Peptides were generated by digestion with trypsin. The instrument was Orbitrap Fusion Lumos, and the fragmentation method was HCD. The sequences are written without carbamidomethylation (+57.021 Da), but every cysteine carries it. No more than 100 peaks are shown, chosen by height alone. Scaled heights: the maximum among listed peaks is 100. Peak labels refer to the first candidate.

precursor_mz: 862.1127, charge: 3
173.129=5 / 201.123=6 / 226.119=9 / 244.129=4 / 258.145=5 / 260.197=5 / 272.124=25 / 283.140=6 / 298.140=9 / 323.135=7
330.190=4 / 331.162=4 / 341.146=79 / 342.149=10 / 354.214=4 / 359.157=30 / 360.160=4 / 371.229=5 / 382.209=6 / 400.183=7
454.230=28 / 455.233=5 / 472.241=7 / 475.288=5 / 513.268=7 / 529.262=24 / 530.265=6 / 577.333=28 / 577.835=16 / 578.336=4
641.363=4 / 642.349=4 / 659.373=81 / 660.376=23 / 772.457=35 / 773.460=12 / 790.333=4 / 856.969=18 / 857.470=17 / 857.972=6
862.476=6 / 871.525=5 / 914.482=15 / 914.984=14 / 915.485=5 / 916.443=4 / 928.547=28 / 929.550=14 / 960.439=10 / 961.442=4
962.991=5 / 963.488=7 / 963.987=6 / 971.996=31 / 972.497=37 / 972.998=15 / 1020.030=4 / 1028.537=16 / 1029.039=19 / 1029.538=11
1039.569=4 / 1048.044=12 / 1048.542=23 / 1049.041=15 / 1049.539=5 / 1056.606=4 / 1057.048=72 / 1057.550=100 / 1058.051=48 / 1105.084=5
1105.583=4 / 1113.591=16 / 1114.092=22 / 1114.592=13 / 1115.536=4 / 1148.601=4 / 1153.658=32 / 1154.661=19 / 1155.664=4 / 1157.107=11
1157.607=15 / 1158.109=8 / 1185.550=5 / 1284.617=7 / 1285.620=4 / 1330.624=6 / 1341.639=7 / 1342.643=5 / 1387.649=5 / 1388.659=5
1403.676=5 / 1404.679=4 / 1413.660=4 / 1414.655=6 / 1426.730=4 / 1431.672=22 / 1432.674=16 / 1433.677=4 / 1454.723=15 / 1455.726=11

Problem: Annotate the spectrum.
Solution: y(2) +LK 260.197, y(4) +SQ 475.288, y(6) +PS 659.373, y(6) 2+ 330.190, y(7) +L 772.457, y(8) +V 871.525, y(9) +G 928.547, y(10) +Q 1056.606, y(11) +P 1153.658, y(11) 2+ 577.333, y(16) 2+ 856.969, y(17) 2+ +D 914.482, y(18) 2+ +D 971.996, y(19) 2+ +L 1028.537, y(20) 2+ +G 1057.048, y(21) 2+ +L 1113.591, y(22) 2+ +S 1157.107, b(2) +[Carbamyl]-DL 272.124, b(3) +S 359.157, b(4) +L 472.241, b(5) +G 529.262, b(6) +L 642.349, b(10) 1115.536, b(12) +TN 1330.624, b(13) +T 1431.672, b(18) 2+ 963.488, y(3)-NH3 371.229, y(6)-H2O 641.363, y(18)-H2O 2+ 962.991, y(19)-NH3 2+ 1020.030, y(20)-H2O 2+ 1048.044, y(20)-NH3 2+ 1048.542, y(21)-NH3 2+ 1105.084, y(22)-NH3 2+ 1148.601, b(3)-H2O 341.146, b(4)-H2O 454.230, b(13)-H2O 1413.660, b(13)-NH3 1414.655, a(2) 244.129, a(3) 331.162, a(13) 1403.676, int LS-CO 173.129, int LS 201.123, int PQ 226.119, int SLG 258.145, int PQG 283.140, int PQGV 382.209, int PSSQ 400.183, int PSSQL 513.268, b(3)-H2O M+1 342.149, b(3) M+1 360.160, b(4)-H2O M+1 455.233, b(5) M+1 530.265, y(11) 2+ M+1 577.835, y(11) 2+ M+2 578.336, y(6) M+1 660.376, y(7) M+1 773.460, y(16) 2+ M+1 857.470, y(16) 2+ M+2 857.972, y(17) 2+ M+1 914.984, y(17) 2+ M+2 915.485, y(9) M+1 929.550, b(18) 2+ M+1 963.987, y(18) 2+ M+1 972.497, y(18) 2+ M+2 972.998, y(19) 2+ M+1 1029.039, y(19) 2+ M+2 1029.538, y(20)-NH3 2+ M+1 1049.041, y(20)-NH3 2+ M+2 1049.539, y(20) 2+ M+1 1057.550, y(20) 2+ M+2 1058.051, y(21)-NH3 2+ M+1 1105.583, y(21) 2+ M+1 1114.092, y(21) 2+ M+2 1114.592, y(11) M+1 1154.661, y(11) M+2 1155.664, y(22) 2+ M+1 1157.607, y(22) 2+ M+2 1158.109, a(13) M+1 1404.679, b(13) M+1 1432.674, b(13) M+2 1433.677

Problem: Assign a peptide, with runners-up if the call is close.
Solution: [Carbamyl]-DLSLGLDDSRTNTPQGVLPSSQLK (0.85)

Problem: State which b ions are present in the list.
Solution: b2, b3, b4, b5, b6, b10, b12, b13 and b18.

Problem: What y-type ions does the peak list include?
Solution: y2, y4, y6, y7, y8, y9, y10, y11, y16, y17, y18, y19, y20, y21 and y22.

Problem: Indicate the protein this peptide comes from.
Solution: Cyclin-dependent kinase 13 (CDK13, Q14004, Homo sapiens), residues 1046 to 1069.

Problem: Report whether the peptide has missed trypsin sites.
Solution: 1 altogether: after R10.